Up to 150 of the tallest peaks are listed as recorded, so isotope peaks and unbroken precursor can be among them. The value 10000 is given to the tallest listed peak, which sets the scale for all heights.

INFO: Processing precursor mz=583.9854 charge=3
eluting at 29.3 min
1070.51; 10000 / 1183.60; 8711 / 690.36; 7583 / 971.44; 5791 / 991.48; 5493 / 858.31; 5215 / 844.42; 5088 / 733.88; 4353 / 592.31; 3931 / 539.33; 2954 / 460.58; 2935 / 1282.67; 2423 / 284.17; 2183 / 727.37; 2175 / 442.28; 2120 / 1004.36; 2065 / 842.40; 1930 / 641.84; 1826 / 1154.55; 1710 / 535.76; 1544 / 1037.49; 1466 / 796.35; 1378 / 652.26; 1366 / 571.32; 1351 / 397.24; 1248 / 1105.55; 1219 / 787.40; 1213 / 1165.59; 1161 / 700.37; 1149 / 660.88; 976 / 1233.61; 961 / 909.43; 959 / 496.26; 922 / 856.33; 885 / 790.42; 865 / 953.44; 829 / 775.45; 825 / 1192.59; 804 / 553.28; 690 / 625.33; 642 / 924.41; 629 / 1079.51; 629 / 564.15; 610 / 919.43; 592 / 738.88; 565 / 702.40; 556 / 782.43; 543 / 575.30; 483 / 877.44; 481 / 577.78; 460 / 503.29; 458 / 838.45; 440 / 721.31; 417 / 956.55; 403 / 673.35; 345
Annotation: y(4) = 503.29, y(6) +HS = 727.37, y(7) +D = 842.40, y(8) +E = 971.44, y(9) +V = 1070.51, y(9)++ = 535.76, y(10) +I = 1183.60, y(10)++ = 592.31, y(11) +V = 1282.67, y(11)++ = 641.84, y(12)++ +P = 690.36, y(13)++ +S = 733.88, y(14)++ +L = 790.42, y(8)-H2O = 953.44, y(10)-H2O = 1165.59, y(15)-NH3++ = 838.45
Likeliest peptide: GLLSPVIVEDHSDIQK
Estimated confidence: 0.99
Runners-up: n/a
Formula: C77H128N20O26
Calculated monoisotopic mass: 1748.9309 Da
Share of listed intensity explained: 50%
Backbone bonds with an ion: 10 of 15
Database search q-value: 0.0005
Neutral mass: 1748.934 Da
Peptide ends: one end was not made by the enzyme
Residues whose order the peaks leave open: G1-L2, H11-S12, D13-K16

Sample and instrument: In terms of species, the sample is from Arabidopsis thaliana. Recorded for this sample: material: rosette leaf, StrepTactin affinity eluate. The protease here was trypsin. The mass spectrometer used for acquisition was Q Exactive.